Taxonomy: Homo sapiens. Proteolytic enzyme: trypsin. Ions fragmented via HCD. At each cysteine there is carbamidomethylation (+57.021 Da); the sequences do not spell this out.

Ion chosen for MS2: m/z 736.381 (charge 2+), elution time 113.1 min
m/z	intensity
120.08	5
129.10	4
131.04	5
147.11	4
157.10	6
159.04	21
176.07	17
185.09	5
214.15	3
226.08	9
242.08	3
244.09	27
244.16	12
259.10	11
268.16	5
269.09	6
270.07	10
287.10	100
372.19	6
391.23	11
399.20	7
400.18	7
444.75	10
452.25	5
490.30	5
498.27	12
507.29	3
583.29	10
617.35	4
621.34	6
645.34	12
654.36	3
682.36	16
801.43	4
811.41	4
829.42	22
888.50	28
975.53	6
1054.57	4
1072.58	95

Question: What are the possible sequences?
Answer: [Carbamyl]-DQIPSPGLMVFPK
Match probability: 99%
Not ruled out: n/a

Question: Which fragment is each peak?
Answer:
| m/z | ion |
|---|---|
| 120.08 | imm. F |
| 129.10 | y1-H2O |
| 131.04 | a1 |
| 147.11 | y1 |
| 157.10 | internal PS-CO |
| 159.04 | b1 |
| 185.09 | internal PS |
| 244.16 | y2 |
| 259.10 | a2 |
| 268.16 | internal PGL |
| 269.09 | b2-H2O |
| 270.07 | b2-NH3 |
| 287.10 | b2 |
| 372.19 | a3 |
| 391.23 | y3 |
| 399.20 | internal PGLM |
| 400.18 | b3 |
| 444.75 | y8(2+) |
| 452.25 | internal PSPGL |
| 490.30 | y4 |
| 498.27 | internal PGLMV |
| 583.29 | internal PSPGLM |
| 621.34 | y5 |
| 645.34 | internal PGLMVF |
| 888.50 | y8 |
| 975.53 | y9 |
| 1054.57 | y10-H2O |
| 1072.58 | y10 |

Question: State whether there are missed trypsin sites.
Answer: None.